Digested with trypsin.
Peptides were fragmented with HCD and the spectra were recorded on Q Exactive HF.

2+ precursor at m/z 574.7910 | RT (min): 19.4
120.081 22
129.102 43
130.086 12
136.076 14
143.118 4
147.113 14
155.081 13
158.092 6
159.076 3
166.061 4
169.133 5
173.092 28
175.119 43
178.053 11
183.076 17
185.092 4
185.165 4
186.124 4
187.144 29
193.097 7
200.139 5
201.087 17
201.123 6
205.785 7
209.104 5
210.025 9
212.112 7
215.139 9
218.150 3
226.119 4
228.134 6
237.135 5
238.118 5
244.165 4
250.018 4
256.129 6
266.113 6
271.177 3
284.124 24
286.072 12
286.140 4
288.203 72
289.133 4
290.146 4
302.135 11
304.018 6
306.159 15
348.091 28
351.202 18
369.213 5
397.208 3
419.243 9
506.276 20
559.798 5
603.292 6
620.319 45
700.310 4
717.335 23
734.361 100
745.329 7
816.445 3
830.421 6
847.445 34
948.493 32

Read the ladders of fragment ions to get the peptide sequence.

The uncharged mass of the precursor at m/z 574.7910 (2+) is 1147.567 Da.

In the y series, reading runs from the C-terminus and begins at water plus a proton (19.018):
y1 175.119: +156.101 = R
y2 306.159: +131.040 = M
y3 419.243: +113.084 = L/I
y4 506.276: +87.033 = S
y5 620.319: +114.043 = N
y6 734.361: +114.042 = N
y7 847.445: +113.084 = L/I
y8 948.493: +101.048 = T
Gap from the last y ion to MH+: 200.08 = possibly A + E

b series | from N-terminus | start H+ (1.007):
b2 201.087: +200.080 = possibly A + E
b3 302.135: +101.048 = T

Putting the steps together: {200.080}TLNNSLMR. This is not a full sequence. Mass does not tell L from I, so L stands for either.

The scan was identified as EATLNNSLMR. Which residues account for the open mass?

200.080 = EA (calculated 200.080)
Whole peptide: calculated 1147.566 Da, measured 1147.567.

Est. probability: 99%
Identified fragments: 158.092 [y1-NH3], 173.092 [a2], 175.119 [y1], 183.076 [b2-H2O], 187.144 [internal-TL-CO], 200.139 [internal-LN-CO], 201.087 [b2], 201.123 [internal-SL], 215.139 [internal-TL], 228.134 [internal-LN], 284.124 [b3-H2O], 289.133 [y2-NH3], 302.135 [b3], 306.159 [y2], 397.208 [b4-H2O], 419.243 [y3], 506.276 [y4], 603.292 [y5-NH3], 620.319 [y5], 717.335 [y6-NH3], 734.361 [y6], 830.421 [y7-NH3], 847.445 [y7], 948.493 [y8]